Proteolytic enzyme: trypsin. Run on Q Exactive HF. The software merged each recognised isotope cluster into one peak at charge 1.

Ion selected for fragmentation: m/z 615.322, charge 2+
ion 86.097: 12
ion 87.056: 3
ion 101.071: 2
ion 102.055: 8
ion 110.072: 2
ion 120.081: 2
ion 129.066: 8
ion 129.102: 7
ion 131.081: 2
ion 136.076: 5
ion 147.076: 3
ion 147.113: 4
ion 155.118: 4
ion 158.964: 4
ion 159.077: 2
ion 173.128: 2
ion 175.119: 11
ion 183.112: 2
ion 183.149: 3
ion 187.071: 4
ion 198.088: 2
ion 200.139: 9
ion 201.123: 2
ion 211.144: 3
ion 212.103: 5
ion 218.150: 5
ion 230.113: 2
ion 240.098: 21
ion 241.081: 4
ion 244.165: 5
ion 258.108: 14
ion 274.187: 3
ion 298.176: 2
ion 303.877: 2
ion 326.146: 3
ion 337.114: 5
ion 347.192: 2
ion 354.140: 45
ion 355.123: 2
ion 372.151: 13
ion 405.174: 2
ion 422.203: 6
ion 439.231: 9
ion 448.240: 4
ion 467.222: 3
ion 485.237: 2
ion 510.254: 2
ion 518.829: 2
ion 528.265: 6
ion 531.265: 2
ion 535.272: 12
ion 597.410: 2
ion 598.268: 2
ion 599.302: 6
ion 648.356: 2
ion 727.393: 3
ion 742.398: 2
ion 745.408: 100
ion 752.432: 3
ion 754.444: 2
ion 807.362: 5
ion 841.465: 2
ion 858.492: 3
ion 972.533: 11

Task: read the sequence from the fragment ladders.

For precursor m/z 615.322 and charge 2+: neutral mass 1228.629 Da.

The y-ion series, read from the C-terminus, with a start of 19.018 (water plus a proton):
y1 147.113: +128.095 = K
y2 218.150: +71.037 = A
y3 347.192: +129.042 = E
y4 448.240: +101.048 = T
y5 535.272: +87.032 = S
y6 648.356: +113.084 = L/I
y7 745.408: +97.052 = P
y8 858.492: +113.084 = L/I
y9 972.533: +114.041 = N
Delta mass, final y ion to intact peptide (MH+): 257.10 = perhaps A + W, or E + Q (order unknown)

From a start of one proton (1.007), the b ions read from the N-terminal end:
b2 258.108: +257.101 = perhaps A + W, or E + Q (order unknown)
b3 372.151: +114.043 = N
b4 485.237: +113.086 = L/I

Together the steps give {257.101}NLPLSTEAK, with each open stretch written as its mass. L = Leu or Ile.

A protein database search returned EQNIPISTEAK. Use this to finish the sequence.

EQ accounts for the 257.101 gap (calc. 257.101).
The peptide's calculated mass is 1228.630 Da.

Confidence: confident, 99%
Fragment ions:
- L/I immonium, 86.097
- N immonium, 87.056
- Q immonium, 101.071
- a_1, 102.055
- y_1-H2O, 129.102
- y_1, 147.113
- internal IP-CO, 183.149
- y_2-H2O, 200.139
- y_2-NH3, 201.123
- internal IP, 211.144
- y_2, 218.150
- a_2, 230.113
- b_2-H2O, 240.098
- b_2-NH3, 241.081
- b_2, 258.108
- internal PIS, 298.176
- y_3, 347.192
- b_3-H2O, 354.140
- b_3-NH3, 355.123
- b_3, 372.151
- y_4, 448.240
- b_4-H2O, 467.222
- b_4, 485.237
- internal PISTE, 528.265
- y_5, 535.272
- internal PISTEA, 599.302
- y_6, 648.356
- y_7-H2O, 727.393
- y_7, 745.408
- y_8-NH3, 841.465
- y_8, 858.492
- y_9, 972.533